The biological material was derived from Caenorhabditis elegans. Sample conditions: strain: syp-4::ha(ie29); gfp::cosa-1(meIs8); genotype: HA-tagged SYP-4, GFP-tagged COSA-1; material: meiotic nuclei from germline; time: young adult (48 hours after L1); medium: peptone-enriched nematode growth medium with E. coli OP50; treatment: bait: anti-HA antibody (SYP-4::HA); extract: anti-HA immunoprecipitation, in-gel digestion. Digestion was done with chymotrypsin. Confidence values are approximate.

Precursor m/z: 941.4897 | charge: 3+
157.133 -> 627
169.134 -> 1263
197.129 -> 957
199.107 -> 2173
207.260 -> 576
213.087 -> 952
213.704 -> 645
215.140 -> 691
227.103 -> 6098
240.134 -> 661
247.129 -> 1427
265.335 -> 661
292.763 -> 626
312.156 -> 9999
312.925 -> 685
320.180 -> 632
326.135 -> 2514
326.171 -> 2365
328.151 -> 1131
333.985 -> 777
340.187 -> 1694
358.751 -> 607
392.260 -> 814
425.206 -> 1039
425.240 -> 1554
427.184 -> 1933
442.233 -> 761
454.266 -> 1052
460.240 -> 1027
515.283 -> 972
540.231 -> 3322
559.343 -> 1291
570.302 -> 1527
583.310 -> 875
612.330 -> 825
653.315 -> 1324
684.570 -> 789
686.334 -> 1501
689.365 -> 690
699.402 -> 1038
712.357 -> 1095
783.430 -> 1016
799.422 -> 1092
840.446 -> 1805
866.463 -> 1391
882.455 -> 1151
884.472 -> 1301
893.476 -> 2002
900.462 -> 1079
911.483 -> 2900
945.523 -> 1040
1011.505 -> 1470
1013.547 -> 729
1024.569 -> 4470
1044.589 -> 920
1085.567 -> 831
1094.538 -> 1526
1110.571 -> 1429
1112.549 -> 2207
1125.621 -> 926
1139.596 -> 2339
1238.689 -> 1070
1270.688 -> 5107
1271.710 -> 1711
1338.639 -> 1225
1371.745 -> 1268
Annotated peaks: 247.129 y2, 312.156 internal-DPV, 326.135 b3, 326.171 internal-PEV, 328.151 internal-ETP, 340.187 internal-PEL, 425.206 b4, 425.240 internal-PVDI, 427.184 internal-DPVD, 454.266 internal-PEVK, 460.240 internal-KTET, 515.283 internal-KEEK, 540.231 b5, 559.343 y5, 583.310 internal-PEVKE, 653.315 b6, 712.357 internal-PEVKEE, 799.422 y7-H2O, 882.455 b8, 945.523 y8, 1011.505 b9, 1044.589 y9, 1085.567 y19++, 1094.538 b10-H2O, 1112.549 b10, 1270.688 y11, 1338.639 b12, 1371.745 y12
Matches:
#1 (ac)-ADPVDIKTETPELTPEVKEEKAIDL | 99%
Modifications: acetylation on the N-terminus; Chemical formula: C124H204N28O46; Theoretical neutral mass: 2821.4485 Da; Backbone bonds with an ion: 14 of 24; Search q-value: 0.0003; From protein: tRNA (uracil(54)-C(5))-methyltransferase (trm-2a, Q9N5L0); Order taken from the database: A1-P3, K7-T8, P11-E12, P15-E16, K18-E20, K21-I23, D24-L25